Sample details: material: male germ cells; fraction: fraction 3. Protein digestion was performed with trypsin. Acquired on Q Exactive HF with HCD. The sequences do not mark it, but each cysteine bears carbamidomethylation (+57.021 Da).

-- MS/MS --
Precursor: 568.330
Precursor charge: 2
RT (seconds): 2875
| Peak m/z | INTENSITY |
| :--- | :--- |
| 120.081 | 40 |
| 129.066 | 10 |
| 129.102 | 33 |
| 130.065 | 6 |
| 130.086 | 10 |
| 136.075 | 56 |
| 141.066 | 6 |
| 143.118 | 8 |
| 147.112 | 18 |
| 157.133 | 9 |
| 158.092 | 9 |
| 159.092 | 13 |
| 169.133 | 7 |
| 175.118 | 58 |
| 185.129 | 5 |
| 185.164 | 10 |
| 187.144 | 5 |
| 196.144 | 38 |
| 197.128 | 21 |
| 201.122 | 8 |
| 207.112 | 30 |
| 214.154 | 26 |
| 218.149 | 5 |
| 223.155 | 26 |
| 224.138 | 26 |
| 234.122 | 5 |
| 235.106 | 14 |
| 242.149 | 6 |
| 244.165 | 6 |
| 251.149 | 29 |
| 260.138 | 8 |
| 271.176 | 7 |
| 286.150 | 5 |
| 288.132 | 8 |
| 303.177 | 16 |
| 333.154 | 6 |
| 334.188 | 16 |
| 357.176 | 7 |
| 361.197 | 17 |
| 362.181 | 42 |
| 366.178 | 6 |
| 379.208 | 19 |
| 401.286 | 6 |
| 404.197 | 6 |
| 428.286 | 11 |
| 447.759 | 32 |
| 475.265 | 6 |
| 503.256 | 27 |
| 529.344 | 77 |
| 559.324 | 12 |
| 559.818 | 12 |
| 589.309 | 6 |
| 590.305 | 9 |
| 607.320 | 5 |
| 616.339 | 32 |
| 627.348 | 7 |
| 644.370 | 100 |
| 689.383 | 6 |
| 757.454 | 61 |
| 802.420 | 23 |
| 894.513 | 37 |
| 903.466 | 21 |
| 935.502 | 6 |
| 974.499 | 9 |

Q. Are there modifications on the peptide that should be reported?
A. Yes, the following: deamidation on N5.

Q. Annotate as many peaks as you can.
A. 175.118 is y1 +R | 401.286 is y3 +LI | 529.344 is y4 +Q | 644.370 is y5 +N[+0.9840] | 757.454 is y6 +L | 894.513 is y7 +H | 447.759 is y7²⁺ | 242.149 is b2 +QL | 379.208 is b3 +H | 607.320 is b5 +LN[+0.9840] | 158.092 is y1-NH3 | 271.176 is y2-NH3 | 627.348 is y5-NH3 | 224.138 is b2-H2O | 361.197 is b3-H2O | 362.181 is b3-NH3 | 475.265 is b4-NH3 | 589.309 is b5-H2O | 214.154 is a2 | 559.324 is p-H2O²⁺ | 559.818 is p-NH3²⁺ | 223.155 is internal-LH-CO | 251.149 is internal-LH | 357.176 is internal-LN[+0.9840]Q | 366.178 is internal-HLN[+0.9840]

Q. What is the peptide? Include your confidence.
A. QLHLN[+0.9840]QLIR, 99%

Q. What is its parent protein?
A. DNA replication licensing factor MCM2 (Mcm2, P97310), residues 299 to 307.

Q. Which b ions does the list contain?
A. b2, b3 and b5.

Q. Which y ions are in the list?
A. y1, y3, y4, y5, y6 and y7.

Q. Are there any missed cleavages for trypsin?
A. Missed sites: 0.